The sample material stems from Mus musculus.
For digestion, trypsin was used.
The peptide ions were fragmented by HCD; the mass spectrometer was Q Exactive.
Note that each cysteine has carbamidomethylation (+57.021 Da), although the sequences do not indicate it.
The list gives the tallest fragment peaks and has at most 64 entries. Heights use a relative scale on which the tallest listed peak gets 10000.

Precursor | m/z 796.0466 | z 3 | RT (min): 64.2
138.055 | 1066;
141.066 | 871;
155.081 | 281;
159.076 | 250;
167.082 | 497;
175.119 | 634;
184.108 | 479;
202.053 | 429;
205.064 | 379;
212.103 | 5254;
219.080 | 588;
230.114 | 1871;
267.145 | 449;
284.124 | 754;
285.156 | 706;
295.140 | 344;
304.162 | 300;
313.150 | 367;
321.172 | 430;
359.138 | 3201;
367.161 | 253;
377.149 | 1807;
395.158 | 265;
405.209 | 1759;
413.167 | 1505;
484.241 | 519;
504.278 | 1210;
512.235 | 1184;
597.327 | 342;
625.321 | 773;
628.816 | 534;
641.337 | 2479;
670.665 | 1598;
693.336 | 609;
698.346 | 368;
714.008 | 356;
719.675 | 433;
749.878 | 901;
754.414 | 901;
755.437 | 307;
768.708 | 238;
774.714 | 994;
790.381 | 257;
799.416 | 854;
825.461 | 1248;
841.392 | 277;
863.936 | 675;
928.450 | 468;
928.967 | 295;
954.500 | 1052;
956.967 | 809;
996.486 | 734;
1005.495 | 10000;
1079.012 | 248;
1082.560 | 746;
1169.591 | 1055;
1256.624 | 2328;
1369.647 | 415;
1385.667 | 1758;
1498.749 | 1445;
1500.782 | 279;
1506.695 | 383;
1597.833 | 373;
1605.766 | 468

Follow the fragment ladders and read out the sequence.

Converting the precursor at m/z 796.0466 (3+) to neutral mass gives 2385.118 Da.

y ladder as read from the C-terminus, with water plus a proton (19.018) as the base:
y1 175.119: +156.101 = R
y2 304.162: +129.043 = E
y3 405.209: +101.047 = T
y4 504.278: +99.069 = V
y5 641.337: +137.059 = H
y6 754.414: +113.077 = L/I
y7 825.461: +71.047 = A
y8 954.500: +129.039 = E
y9 1082.560: +128.060 = Q
y10 1169.591: +87.031 = S
y11 1256.624: +87.033 = S
y12 1385.667: +129.043 = E
y13 1498.749: +113.082 = L/I
y14 1597.833: +99.084 = V
Remainder from the last y ion to MH+: 788.29 = an unresolved gap

b ladder (N-terminus first), start = proton (1.007):
b2 159.076: +158.069 = a gap consistent with A + S, or G + T
b3 230.114: +71.038 = A
b4 377.149: +147.035 = M(+15.99)

Joining the ladders at b 377.149 and y 1597.833: 412.15 = an unresolved gap

These steps get as far as [158.069]AM[+15.9949][412.15]VLESSQEALHVTER, leaving the gaps open. L is written for L/I.

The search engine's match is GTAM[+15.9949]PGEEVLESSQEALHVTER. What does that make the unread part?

158.069: GT, 158.069 by calculation
412.15: PGEE, 412.159 by calculation
Peptide mass: 2385.112 Da (calculated).

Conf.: confident, 99%
Annotated peaks:
  1005.495 y18++
  212.103 b3-H2O
  359.138 b4-H2O
  641.337 y5
  1256.624 y11
  230.114 b3
  377.149 b4
  405.209 y3
  1385.667 y12
  413.167 PGEE internal
  1498.749 y13
  825.461 y7
  504.278 y4
  512.235 PGEEV internal
  1169.591 y10
  954.500 y8
  774.714 p-CH4SO+++
  749.878 y13++
  754.414 y6
  141.066 b2-H2O
  799.416 y14++
  956.967 y17++
  625.321 PGEEVL internal
  284.124 PGE internal
  1082.560 y9
  996.486 y18-H2O++
  863.936 y15++
  175.119 y1
  693.336 y12++
  219.080 AM[+15.9949] internal
  628.816 y11++
  928.450 y16++
  719.675 y19+++
  321.172 y5++
  1597.833 y14
  313.150 b4-CH4SO
  304.162 y2
  155.081 PG internal
  159.076 b2
  1079.012 y19++